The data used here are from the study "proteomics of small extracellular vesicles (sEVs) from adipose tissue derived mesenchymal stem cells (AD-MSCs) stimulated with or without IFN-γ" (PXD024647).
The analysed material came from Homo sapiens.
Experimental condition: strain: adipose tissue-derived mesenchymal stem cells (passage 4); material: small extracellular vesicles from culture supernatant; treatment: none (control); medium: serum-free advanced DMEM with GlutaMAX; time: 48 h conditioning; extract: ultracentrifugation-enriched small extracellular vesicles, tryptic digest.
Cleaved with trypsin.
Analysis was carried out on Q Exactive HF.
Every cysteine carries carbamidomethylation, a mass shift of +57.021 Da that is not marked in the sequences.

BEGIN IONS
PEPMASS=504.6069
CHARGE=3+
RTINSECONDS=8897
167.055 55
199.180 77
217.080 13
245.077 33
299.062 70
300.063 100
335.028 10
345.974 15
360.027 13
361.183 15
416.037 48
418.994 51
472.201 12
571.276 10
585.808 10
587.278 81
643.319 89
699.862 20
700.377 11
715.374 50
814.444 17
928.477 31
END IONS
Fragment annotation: y3 (361.183); y5 (587.278); y6 (715.374); y7 (814.444); y8 (928.477); y10++ (585.808); y11++ (643.319); y12++ (699.862); a2 (199.180); int. DE-CO (217.080); int. DE (245.077); int. DELN (472.201)
Candidates, best first:
1) IIDELNVKPEGT(fo)R | strong, 85%
Theoretical neutral mass: 1510.7991 Da | Error: -0.2 ppm | Bonds covered: 8 of 12 | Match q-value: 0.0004 | Protein: Collagen alpha-3(VI) chain (COL6A3, P12111) | Position in protein: 862-874 | Taxon: Homo sapiens | Observed mass: 1510.799 Da | Stretches of unproven order: E4-L5, P9-E10, G11-R13